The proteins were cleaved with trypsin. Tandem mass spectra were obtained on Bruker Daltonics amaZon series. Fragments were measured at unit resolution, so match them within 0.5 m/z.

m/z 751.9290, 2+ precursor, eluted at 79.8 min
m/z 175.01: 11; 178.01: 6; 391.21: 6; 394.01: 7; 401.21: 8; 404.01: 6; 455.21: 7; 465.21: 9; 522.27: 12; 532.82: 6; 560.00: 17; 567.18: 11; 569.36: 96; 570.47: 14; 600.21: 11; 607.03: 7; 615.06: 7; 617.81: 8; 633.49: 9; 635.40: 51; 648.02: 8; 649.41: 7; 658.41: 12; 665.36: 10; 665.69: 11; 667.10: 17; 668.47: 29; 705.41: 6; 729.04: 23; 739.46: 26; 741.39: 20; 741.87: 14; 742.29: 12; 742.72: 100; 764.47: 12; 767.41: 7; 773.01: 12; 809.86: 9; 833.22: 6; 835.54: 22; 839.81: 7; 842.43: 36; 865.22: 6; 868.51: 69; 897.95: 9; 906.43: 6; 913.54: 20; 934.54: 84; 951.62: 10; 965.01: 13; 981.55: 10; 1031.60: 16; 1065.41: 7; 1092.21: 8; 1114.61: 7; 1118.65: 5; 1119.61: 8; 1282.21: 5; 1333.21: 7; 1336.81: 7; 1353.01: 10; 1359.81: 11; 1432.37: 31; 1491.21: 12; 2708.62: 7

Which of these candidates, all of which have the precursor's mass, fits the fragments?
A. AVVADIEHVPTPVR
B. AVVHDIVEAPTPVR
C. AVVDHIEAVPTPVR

AVVDHIEAVPTPVR, labeled C.

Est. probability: 99%
What each peak is: 175.01 y1, 569.36 y5, 668.47 y6, 739.46 y7, 868.51 y8, 981.55 y9, 1118.65 y10, 560.00 y10++, 617.81 y11++, 667.10 y12++, 522.27 b5, 635.40 b6, 764.47 b7, 835.54 b8, 934.54 b9, 1031.60 b10, 567.18 b11++, 665.36 b13++, 455.21 y4-NH3, 1114.61 b11-H2O, 742.72 parent-H2O++, 570.47 y5 iso1